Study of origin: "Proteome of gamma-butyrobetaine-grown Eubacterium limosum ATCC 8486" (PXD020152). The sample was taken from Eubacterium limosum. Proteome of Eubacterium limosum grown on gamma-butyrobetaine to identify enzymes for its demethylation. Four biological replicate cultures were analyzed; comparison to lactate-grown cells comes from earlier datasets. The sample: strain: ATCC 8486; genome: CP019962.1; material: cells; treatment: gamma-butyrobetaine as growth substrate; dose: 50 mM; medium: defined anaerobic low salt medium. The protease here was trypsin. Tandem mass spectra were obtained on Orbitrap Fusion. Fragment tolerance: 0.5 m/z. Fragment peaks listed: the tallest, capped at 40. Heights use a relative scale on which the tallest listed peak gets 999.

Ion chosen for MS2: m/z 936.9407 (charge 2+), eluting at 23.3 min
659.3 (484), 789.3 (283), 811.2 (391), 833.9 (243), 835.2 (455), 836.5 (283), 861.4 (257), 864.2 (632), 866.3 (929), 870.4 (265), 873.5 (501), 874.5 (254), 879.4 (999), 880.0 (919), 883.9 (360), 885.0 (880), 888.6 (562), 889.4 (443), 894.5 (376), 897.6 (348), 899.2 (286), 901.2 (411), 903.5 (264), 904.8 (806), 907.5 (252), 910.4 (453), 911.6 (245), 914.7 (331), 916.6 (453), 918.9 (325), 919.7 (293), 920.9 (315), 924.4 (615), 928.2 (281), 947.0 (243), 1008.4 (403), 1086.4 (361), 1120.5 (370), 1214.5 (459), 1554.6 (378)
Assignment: DHGEGGSIIGYKPQDGDK - 0.90
Mods: none
Chemical formula: C79H121N23O30
Error: +1.0 ppm
Share of listed intensity explained: 26%
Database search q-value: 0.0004
Protein match: Orotate phosphoribosyltransferase (pyrE, A0AAC9QVD9)
Location: 103-120
Measured neutral mass: 1871.867 Da
Order not fixed by the main ion series: H2-I8, G10-Y11, P13-D15, G16-K18
Peaks accounted for: 659.3 [y(6)], 1120.5 [y(10)], 879.4 [y(17)^2], 866.3 [b(9)], 1086.4 [b(11)], 1214.5 [b(12)], 1554.6 [b(15)], 870.4 [y(17)-18^2], 928.2 [precursor-18^2]